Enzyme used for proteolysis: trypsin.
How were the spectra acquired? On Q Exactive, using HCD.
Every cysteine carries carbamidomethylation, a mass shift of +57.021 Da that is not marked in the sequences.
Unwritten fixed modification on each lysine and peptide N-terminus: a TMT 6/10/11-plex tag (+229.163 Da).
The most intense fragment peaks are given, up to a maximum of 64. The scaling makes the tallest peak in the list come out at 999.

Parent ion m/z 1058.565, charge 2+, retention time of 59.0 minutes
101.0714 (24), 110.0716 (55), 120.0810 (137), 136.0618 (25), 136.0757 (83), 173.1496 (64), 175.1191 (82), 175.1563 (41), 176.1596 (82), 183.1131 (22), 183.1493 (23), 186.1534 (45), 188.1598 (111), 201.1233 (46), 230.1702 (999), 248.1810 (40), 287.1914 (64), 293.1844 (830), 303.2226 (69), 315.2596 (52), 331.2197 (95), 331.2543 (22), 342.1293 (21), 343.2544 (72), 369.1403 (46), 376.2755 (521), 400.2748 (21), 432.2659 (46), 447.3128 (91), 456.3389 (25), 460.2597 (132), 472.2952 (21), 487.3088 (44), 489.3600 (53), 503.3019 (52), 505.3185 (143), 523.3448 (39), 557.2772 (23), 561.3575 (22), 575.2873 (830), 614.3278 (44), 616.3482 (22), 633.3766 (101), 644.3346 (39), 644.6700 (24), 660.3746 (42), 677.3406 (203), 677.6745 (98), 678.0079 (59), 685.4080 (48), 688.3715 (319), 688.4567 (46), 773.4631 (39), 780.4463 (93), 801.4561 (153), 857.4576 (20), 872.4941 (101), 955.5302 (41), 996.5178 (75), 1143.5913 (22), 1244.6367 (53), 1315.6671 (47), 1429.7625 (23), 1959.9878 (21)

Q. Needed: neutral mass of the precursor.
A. The calculation (m/z − 1.00728) × 2 returns 2115.115 Da.

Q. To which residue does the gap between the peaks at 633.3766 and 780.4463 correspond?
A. Between the peaks lies a gap of 147.0697, matching phenylalanine (F), for which the residue mass is 147.0684.

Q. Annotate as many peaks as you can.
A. 376.2755 y1 +K | 505.3185 y2 +E | 633.3766 y3 +Q | 780.4463 y4 +F | 996.5178 y6 +SE | 1143.5913 y7 +F | 1244.6367 y8 +T | 1315.6671 y9 +A | 331.2197 b1 +T | 460.2597 b2 +E | 575.2873 b3 +D | 688.3715 b4 +L | 801.4561 b5 +L | 872.4941 b6 +A | 487.3088 y2-H2O | 616.3482 y3-NH3 | 557.2772 b3-H2O | 955.5302 b7-H2O | 303.2226 a1 | 432.2659 a2 | 660.3746 a4 | 773.4631 a5 | 101.0714 immonium Q | 120.0810 immonium F | 230.1702 whole tag

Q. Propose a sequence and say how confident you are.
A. TEDLLATFSEFQEK (confidence 99%)